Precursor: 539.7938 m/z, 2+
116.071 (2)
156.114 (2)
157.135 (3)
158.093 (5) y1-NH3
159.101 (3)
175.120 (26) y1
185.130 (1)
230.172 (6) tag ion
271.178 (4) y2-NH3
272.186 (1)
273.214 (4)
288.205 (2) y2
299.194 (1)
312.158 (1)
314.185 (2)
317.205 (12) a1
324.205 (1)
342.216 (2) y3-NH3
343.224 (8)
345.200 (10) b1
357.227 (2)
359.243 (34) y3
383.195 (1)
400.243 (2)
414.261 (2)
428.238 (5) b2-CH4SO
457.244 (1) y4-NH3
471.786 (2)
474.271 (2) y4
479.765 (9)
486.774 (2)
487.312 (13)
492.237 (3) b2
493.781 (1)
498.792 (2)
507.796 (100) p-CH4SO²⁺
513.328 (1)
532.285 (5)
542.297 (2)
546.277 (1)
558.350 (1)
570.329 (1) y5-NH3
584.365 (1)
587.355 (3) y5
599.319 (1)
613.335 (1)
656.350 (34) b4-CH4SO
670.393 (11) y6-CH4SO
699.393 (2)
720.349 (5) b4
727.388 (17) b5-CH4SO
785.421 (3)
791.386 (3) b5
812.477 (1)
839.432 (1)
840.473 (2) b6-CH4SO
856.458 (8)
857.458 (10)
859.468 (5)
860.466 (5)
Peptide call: (tmt)-DM(ox)IDAIR (very high, 99%)
Elemental formula: C42[13C]4H80N11[15N]O15S; Mass error: +3.6 ppm; Explained intensity: 72%; Bonds covered: 6 of 6; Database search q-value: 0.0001; Protein match: Oxidoreductase domain protein (Dhaf_4503, B8FWK6); Location: 301-307; Taxon: Desulfitobacterium hafniense; Observed mass: 1077.573 Da; Stretches of unproven order: none

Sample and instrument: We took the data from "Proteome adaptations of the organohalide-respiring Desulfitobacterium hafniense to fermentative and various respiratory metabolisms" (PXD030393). The sample was prepared from Desulfitobacterium hafniense DCB-2. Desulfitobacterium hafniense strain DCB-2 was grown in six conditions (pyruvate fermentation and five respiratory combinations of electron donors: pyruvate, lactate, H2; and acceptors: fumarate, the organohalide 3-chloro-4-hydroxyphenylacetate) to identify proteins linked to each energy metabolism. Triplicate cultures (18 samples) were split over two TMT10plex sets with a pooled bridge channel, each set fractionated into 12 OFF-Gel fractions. The sample: strain: DCB-2; material: cells; extract: OFF-Gel peptide fraction; fraction: 01. The protease used was trypsin. Tandem mass spectra were obtained on Orbitrap Fusion Lumos by means of HCD fragmentation.